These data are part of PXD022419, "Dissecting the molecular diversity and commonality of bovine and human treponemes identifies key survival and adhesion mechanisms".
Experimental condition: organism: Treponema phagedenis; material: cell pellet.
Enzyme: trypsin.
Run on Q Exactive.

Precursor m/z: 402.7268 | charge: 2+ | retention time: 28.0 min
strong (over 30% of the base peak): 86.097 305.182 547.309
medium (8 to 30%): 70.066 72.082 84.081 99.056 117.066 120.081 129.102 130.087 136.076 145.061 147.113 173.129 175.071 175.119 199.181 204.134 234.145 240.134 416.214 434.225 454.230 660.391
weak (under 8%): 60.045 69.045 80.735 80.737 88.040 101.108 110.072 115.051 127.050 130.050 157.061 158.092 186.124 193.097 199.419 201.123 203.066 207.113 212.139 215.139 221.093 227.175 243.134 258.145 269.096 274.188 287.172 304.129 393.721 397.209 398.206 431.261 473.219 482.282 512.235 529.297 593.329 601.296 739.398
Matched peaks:
m/z 147.113: y1
m/z 204.134: y2
m/z 305.182: y3
m/z 434.225: y4
m/z 547.309: y5
m/z 660.391: y6
m/z 145.061: b2
m/z 258.145: b3
m/z 129.102: y1-18
m/z 130.087: y1-17
m/z 186.124: y2-18
m/z 287.172: y3-18
m/z 416.214: y4-18
m/z 529.297: y5-18
m/z 127.050: b2-18
m/z 240.134: b3-18
m/z 117.066: a2
m/z 393.721: precursor-18^2
m/z 173.129: internal-SL-28
m/z 199.181: internal-LL-28
m/z 201.123: internal-SL
m/z 215.139: internal-LE-28
m/z 227.175: internal-LL
m/z 243.134: internal-LE
m/z 60.045: immonium S
m/z 84.081: immonium K-17
m/z 86.097: immonium L/I
m/z 101.108: immonium K
Rank 1: GSLLETGK
How sure: 0.99
Lower-ranked matches: n/a
Modified residues: none
Precursor error: +0.2 ppm
Matched intensity: 67%
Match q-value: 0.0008
Protein match: peptidylprolyl isomerase (FUT82_07790, A0A0B7GSI1)
Protein positions: 279-286
Observed mass: 803.439 Da
Residues the ladder does not order: G1-S2